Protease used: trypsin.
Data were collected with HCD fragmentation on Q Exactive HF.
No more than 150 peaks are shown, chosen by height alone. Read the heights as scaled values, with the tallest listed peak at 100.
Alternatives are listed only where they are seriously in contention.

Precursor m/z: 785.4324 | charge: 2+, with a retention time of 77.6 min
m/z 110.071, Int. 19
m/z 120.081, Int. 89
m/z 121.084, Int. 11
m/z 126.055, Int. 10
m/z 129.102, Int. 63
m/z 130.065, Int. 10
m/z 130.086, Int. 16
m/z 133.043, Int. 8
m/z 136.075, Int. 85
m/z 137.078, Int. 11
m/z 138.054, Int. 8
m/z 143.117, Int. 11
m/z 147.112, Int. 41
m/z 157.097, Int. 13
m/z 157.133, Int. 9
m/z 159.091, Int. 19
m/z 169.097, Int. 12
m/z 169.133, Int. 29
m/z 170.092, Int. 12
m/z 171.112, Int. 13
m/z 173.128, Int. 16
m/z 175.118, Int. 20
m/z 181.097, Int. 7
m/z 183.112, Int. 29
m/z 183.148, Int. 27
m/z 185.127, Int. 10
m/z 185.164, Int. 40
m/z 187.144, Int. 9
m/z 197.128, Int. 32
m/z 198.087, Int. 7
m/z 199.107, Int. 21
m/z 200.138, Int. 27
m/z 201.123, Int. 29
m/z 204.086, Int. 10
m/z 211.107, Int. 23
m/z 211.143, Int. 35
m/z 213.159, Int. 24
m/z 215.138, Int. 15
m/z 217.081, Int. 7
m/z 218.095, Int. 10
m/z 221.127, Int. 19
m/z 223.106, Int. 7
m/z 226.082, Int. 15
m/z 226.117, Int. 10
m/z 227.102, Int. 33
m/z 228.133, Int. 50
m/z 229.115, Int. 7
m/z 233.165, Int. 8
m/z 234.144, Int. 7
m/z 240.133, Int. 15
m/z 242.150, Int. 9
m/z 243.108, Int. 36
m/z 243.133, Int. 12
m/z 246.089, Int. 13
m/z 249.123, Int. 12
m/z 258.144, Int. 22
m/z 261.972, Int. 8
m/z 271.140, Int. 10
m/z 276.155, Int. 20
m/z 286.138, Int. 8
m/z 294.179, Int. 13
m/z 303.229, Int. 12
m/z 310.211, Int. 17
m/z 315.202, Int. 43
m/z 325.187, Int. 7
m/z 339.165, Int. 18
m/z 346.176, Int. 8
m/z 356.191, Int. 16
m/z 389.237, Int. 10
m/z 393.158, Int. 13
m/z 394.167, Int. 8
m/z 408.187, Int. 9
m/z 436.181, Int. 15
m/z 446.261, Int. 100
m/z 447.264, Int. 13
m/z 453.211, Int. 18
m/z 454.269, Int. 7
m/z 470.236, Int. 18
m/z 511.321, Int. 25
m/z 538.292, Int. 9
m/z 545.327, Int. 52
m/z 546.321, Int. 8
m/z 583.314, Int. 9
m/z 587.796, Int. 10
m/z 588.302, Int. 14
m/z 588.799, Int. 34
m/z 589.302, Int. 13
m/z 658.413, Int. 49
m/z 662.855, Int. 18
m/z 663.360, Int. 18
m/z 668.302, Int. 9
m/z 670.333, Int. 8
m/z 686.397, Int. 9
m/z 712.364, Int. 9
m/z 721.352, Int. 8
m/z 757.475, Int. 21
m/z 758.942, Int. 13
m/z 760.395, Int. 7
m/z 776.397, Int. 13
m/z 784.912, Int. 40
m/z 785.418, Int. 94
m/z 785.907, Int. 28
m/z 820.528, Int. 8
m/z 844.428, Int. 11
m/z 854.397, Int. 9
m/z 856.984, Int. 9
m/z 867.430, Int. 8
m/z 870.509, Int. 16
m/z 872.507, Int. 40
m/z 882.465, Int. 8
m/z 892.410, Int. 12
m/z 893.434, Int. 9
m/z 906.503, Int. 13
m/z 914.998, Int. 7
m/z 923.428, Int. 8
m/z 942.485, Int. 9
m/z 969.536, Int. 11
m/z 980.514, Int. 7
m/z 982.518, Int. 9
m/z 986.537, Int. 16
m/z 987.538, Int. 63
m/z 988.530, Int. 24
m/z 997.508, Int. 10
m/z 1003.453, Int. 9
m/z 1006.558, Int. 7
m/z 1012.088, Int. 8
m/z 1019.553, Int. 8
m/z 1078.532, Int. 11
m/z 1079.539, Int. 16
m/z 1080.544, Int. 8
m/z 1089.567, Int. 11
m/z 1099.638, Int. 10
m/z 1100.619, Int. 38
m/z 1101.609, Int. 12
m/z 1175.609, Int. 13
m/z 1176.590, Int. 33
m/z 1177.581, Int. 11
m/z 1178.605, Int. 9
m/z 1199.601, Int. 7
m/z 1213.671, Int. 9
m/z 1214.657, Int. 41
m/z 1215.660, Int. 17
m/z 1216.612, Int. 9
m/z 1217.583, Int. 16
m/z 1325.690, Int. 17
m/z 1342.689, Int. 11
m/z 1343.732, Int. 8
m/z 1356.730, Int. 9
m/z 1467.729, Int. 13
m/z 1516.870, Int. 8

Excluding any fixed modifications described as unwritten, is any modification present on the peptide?
Yes, modified as follows: deamidation on N6.

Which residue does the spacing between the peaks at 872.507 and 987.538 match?
The difference is 115.031, which corresponds to asparagine (N) with deamidation, residue mass 115.027.

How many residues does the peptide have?
Residues: 14.

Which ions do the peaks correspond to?
147.112 (y1) | 276.155 (y2) | 389.237 (y3) | 446.261 (y4) | 545.327 (y5) | 658.413 (y6) | 757.475 (y7) | 872.507 (y8) | 987.538 (y9) | 1100.619 (y10) | 1214.657 (y11) | 228.133 (b2) | 356.191 (b3) | 470.236 (b4) | 583.314 (b5) | 129.102 (y1-H2O) | 130.086 (y1-NH3) | 258.144 (y2-H2O) | 1325.690 (y12-NH3) | 662.855 (y12-H2O++) | 211.107 (b2-NH3) | 339.165 (b3-NH3) | 453.211 (b4-NH3) | 200.138 (a2) | 447.264 (y4 iso1) | 663.360 (y12-H2O++ iso1) | 1215.660 (y11 iso1)

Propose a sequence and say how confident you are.
1. LNQNLN[Deamidated]DVLVGLEK (0.99)

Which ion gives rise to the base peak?
m/z 446.261 is labelled y4, which refers to the last 4 residues (GLEK), charge 1+.

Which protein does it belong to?
Myc box-dependent-interacting protein 1 (BIN1, O00499), residues 259 to 272.